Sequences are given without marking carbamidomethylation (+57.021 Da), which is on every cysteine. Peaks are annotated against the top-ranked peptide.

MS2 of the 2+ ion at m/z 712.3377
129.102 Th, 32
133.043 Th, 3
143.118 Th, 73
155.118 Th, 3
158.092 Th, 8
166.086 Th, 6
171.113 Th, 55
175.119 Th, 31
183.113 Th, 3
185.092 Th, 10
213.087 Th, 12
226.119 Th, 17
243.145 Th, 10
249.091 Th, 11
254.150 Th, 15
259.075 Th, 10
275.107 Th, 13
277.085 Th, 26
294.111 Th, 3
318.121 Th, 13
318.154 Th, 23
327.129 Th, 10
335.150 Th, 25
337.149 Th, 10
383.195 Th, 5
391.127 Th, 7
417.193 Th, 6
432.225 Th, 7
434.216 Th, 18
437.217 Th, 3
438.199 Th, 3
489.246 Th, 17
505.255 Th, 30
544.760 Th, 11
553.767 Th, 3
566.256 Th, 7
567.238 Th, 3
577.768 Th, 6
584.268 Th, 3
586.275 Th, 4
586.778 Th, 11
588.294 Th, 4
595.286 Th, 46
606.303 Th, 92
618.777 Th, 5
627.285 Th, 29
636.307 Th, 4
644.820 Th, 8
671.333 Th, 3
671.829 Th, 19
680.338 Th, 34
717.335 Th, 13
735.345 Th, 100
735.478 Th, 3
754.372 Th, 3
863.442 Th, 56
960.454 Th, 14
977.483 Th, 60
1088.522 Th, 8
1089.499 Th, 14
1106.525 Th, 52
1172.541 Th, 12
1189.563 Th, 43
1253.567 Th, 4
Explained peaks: y1 +R 175.119, y2 +C 335.150, y3 +V 434.216, y4 +A 505.255, y5 +T 606.303, y6 +E 735.345, y7 +K 863.442, y7^2+ 432.225, y8 +N 977.483, y8^2+ 489.246, y9 +E 1106.525, y9^2+ 553.767, y10 +M(ox) 1253.567, y10^2+ 627.285, b2 +AV 171.113, y1-17 158.092, y2-17 318.121, y3-17 417.193, y5-18 588.294, y6-18 717.335, y8-17 960.454, y9-18 1088.522, y9-17 1089.499, y9-18^2+ 544.760, y10-64 1189.563, y10-64^2+ 595.286, y10-17^2+ 618.777, b3-64 254.150, b4-64 383.195, b7-64 754.372, a2 143.118, precursor-64^2+ 680.338, int(NK) 243.145, int(M(ox)E-28) 249.091, int(M(ox)E-18) 259.075, int(M(ox)E) 277.085, int(M(ox)EN) 391.127, immonium C(cam) 133.043
Possible sequences:
#1 AVM(ox)ENKETAVCR (very high)
Modifications: oxidation on M3 | Calculated mass: 1422.6595 Da | Share of listed intensity explained: 81% | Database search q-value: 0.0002 | Observed mass: 1422.661 Da

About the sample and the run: The sample derives from Treponema denticola ATCC 35405. The sample: strain: ATCC 35405. The protease used was trypsin. Instrument used: Q Exactive.